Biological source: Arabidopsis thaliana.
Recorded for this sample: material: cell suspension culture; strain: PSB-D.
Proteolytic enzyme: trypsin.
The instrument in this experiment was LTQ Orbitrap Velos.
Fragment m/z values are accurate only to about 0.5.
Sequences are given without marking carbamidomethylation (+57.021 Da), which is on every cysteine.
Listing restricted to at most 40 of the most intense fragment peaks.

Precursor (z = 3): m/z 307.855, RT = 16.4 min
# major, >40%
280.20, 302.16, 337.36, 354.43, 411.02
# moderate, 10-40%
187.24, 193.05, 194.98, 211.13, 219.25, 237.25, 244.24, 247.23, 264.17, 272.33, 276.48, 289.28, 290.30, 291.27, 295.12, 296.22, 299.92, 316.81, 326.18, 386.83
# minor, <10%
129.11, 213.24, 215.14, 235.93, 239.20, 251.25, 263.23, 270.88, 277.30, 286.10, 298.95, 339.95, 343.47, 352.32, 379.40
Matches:
1) TIHQVVPK (90%)
Modified residues: none
Cleavages seen: 5 of 7
Neutral mass: 920.543 Da
Residues whose order the peaks leave open: Q4-V5, P7-K8
Peak annotations:
244.24  y2
286.10  y5++
354.43  y6++
411.02  y7++
215.14  b2
352.32  b3
290.30  b5++
339.95  b6++
129.11  y1-H2O
302.16  prec-H2O+++